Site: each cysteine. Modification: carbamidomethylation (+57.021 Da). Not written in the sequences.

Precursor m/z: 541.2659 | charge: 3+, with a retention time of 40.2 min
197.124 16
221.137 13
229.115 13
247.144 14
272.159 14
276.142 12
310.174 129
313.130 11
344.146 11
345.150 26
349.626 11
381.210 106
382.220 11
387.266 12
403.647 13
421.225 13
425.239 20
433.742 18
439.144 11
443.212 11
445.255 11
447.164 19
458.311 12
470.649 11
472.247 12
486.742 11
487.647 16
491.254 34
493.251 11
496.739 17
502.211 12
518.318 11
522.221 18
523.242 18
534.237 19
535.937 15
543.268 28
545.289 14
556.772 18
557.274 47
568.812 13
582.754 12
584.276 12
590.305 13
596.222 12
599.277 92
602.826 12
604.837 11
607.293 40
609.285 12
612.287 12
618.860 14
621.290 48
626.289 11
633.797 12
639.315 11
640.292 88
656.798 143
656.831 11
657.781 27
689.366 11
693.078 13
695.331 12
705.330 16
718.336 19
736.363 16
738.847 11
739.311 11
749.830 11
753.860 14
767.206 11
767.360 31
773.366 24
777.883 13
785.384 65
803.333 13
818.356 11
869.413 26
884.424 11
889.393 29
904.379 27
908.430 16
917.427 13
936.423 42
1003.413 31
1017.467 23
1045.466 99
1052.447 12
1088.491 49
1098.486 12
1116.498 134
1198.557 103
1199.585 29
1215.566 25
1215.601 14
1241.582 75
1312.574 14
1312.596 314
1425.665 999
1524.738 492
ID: PVLDDGRLDMEAYK [confident, 99%]
Chemical formula: C70H112N18O24S | Theoretical neutral mass: 1620.7818 Da | Bond coverage: 10 of 13 | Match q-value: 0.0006 | Protein match: Cysteine desulfurase (CCNA_01936, A0A0H3CAQ0) | Protein positions: 147-160 | Precursor neutral mass: 1620.776 Da | Specificity: one end was not made by the enzyme | Residues the ladder does not order: D5-R7, Y13-K14
Interpreted peaks:
- 310.174: y2 +YK
- 381.210: y3 +A
- 869.413: y7
- 599.277: y10++ +DGR
- 1312.574: y11 +D
- 656.798: y11++
- 1425.665: y12 +L
- 1524.738: y13 +V
- 425.239: b4
- 433.742: b8++
- 491.254: b9++ +D
- 556.772: b10++ +M
- 1241.582: b11 +E
- 621.290: b11++
- 1312.596: b12 +A
- 739.311: y6-NH3
- 753.860: y13-H2O++
- 736.363: b7-NH3
- 612.287: b11-H2O++
- 344.146: internal LDD
- 443.212: internal VLDD

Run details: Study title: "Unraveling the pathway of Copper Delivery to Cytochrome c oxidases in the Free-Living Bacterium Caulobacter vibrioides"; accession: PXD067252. Taxon: Caulobacter vibrioides NA1000. Sample conditions: strain: NA1000; material: whole cells. Digestion: trypsin. Spectra from timsTOF Pro.